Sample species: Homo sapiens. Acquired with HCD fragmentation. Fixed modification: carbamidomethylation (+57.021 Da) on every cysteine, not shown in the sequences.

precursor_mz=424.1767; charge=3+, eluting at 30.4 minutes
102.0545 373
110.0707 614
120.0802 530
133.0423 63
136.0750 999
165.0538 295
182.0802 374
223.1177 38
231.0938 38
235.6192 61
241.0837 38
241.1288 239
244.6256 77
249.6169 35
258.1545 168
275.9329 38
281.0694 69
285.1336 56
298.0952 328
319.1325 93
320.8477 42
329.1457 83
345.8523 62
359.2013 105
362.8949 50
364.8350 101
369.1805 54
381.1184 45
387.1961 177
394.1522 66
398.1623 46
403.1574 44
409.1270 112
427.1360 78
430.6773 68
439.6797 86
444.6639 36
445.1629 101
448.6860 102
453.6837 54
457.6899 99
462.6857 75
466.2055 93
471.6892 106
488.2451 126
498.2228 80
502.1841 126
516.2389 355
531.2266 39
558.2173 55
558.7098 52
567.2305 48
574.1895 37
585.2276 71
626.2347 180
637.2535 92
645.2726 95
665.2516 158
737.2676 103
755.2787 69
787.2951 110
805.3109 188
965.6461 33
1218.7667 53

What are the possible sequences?
TREEECHFY
Certainty: secure, 99%

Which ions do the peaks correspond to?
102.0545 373 E immonium
110.0707 614 H immonium
120.0802 530 F immonium
133.0423 63 C(cam) immonium
136.0750 999 Y immonium
165.0538 295 unassigned
182.0802 374 y1+
223.1177 38 unassigned
231.0938 38 unassigned
235.6192 61 unassigned
241.0837 38 unassigned
241.1288 239 b2-NH3+
244.6256 77 unassigned
249.6169 35 b4-H2O++
258.1545 168 b2+
275.9329 38 unassigned
281.0694 69 unassigned
285.1336 56 int(HF)
298.0952 328 int(CH)
319.1325 93 unassigned
320.8477 42 unassigned
329.1457 83 y2+
345.8523 62 unassigned
359.2013 105 a3+
362.8949 50 unassigned
364.8350 101 unassigned
369.1805 54 b3-H2O+
381.1184 45 unassigned
387.1961 177 b3+
394.1522 66 b6-H2O++
398.1623 46 unassigned
403.1574 44 b6++
409.1270 112 int(ECH-H2O)
427.1360 78 int(ECH)
430.6773 68 unassigned
439.6797 86 unassigned
444.6639 36 unassigned
445.1629 101 int(CHF)
448.6860 102 unassigned
453.6837 54 unassigned
457.6899 99 unassigned
462.6857 75 b7-H2O++
466.2055 93 y3+
471.6892 106 b7++
488.2451 126 a4+
498.2228 80 b4-H2O+
502.1841 126 unassigned
516.2389 355 b4+
531.2266 39 unassigned
558.2173 55 unassigned
558.7098 52 unassigned
567.2305 48 unassigned
574.1895 37 unassigned
585.2276 71 y8++
626.2347 180 y4+
637.2535 92 unassigned
645.2726 95 b5+
665.2516 158 unassigned
737.2676 103 y5-H2O+
755.2787 69 y5+
787.2951 110 b6-H2O+
805.3109 188 b6+
965.6461 33 unassigned
1218.7667 53 unassigned

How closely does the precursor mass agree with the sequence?
Computed m/z 424.1768, giving -0.1 ppm error.

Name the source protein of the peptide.
Peroxiredoxin-4 (PRDX4, Q13162), residues 46 to 54.

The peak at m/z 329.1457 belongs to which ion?
Assignment for m/z 329.1457: y2+, i.e. the last 2 residues (FY), charge 1+.

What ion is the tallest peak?
m/z: 136.0750 | Ion: Y immonium | Description: the immonium ion of tyrosine